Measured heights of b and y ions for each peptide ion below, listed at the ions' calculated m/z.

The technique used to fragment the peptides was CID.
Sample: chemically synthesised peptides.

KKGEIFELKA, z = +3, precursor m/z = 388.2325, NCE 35
- 129.10 <264> b2++
- 218.15 <69> y2
- 230.64 <23> y4++
- 257.20 <57> b2
- 278.68 <218> b5++
- 304.18 <965> y5++
- 314.22 <57> b3
- 331.23 <839> y3
- 352.21 <517> b6++
- 360.72 <149> y6++
- 416.73 <287> b7++
- 425.24 <207> y7++
- 443.26 <241> b4
- 453.75 <46> y8++
- 460.28 <1000> y4
- 473.27 <828> b8++
- 517.80 <207> y9++
- 537.32 <345> b9++
- 556.35 <241> b5
- 607.34 <552> y5
- 703.41 <57> b6
- 720.43 <23> y6
- 832.46 <11> b7
- 945.54 <23> b8

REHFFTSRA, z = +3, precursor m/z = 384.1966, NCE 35
- 212.11 <90> b3++
- 286.15 <330> b2
- 291.16 <30> y5++
- 333.19 <100> y3
- 359.18 <190> b5++
- 364.69 <150> y6++
- 409.70 <10> b6++
- 423.21 <1000> b3
- 433.22 <20> y7++
- 434.24 <810> y4
- 570.28 <210> b4
- 581.30 <480> y5
- 728.37 <50> y6

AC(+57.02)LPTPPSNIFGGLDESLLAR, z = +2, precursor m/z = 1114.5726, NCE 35
- 345.16 <10> b3
- 543.26 <30> b5
- 559.36 <30> y5
- 688.40 <50> y6
- 794.92 <10> y15++
- 803.43 <60> y7
- 824.40 <20> b8
- 843.45 <1000> y16++
- 893.97 <20> y17++
- 916.51 <30> y8
- 938.44 <30> b9
- 942.50 <650> y18++
- 973.53 <60> y9
- 999.04 <280> y19++
- 1030.55 <140> y10
- 1051.52 <90> b10
- 1079.05 <30> y20++
- 1177.62 <180> y11
- 1198.59 <60> b11
- 1255.61 <20> b12
- 1290.71 <60> y12
- 1312.64 <20> b13
- 1404.75 <40> y13
- 1425.72 <30> b14
- 1491.78 <20> y14
- 1540.75 <20> b15
- 1588.83 <60> y15
- 1669.79 <20> b16
- 1685.89 <440> y16
- 1756.82 <10> b17
- 1786.93 <20> y17
- 1869.91 <20> b18
- 1883.99 <100> y18
- 1982.99 <20> b19

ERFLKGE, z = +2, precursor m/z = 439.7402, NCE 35
- 148.06 <60> y1
- 205.08 <410> y2
- 286.15 <80> b2
- 297.17 <40> y5++
- 333.18 <200> y3
- 337.70 <20> b5++
- 366.21 <390> b6++
- 375.22 <1000> y6++
- 433.22 <70> b3
- 446.26 <20> y4
- 546.30 <490> b4
- 593.33 <100> y5
- 674.40 <920> b5
- 731.42 <80> b6

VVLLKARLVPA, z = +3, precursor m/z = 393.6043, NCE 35
- 187.11 <70> y2
- 199.14 <130> b2
- 312.23 <10> b3
- 377.75 <30> y7++
- 434.29 <30> y8++
- 490.83 <1000> y9++
- 496.85 <180> b9++
- 540.37 <90> y10++
- 545.38 <10> b10++

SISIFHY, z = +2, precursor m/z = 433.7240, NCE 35
- 182.08 <310> y1
- 201.12 <360> b2
- 288.16 <10> b3
- 319.14 <60> y2
- 333.67 <40> y5++
- 343.19 <30> b6++
- 390.21 <20> y6++
- 548.31 <10> b5
- 579.29 <90> y4
- 666.32 <1000> y5
- 685.37 <230> b6